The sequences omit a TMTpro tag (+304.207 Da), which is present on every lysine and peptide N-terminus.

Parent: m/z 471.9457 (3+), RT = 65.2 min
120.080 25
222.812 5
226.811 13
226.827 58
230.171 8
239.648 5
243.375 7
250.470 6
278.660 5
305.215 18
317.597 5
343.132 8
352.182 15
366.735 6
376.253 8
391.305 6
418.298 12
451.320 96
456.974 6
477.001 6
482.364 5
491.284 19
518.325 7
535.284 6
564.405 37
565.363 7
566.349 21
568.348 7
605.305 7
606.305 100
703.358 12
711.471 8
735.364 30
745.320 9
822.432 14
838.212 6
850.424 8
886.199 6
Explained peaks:
m/z 451.32: y1 +K
m/z 564.41: y2 +I
m/z 711.47: y3 +F
m/z 376.25: b1 +A
m/z 491.28: b2 +D
m/z 606.31: b3 +D
m/z 703.36: b4 +P
m/z 850.42: b5 +F
m/z 822.43: a5
m/z 120.08: immonium F
m/z 305.22: tag ion
Hits: {"ADDPFIK": "near certain"}
Calculated monoisotopic mass: 1412.8161 Da
Explained intensity: 55%
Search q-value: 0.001
Measured neutral mass: 1412.815 Da
Order not fixed by the main ion series: none

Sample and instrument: The proteins underwent trypsin digestion. The peptides were measured on Orbitrap Fusion Lumos.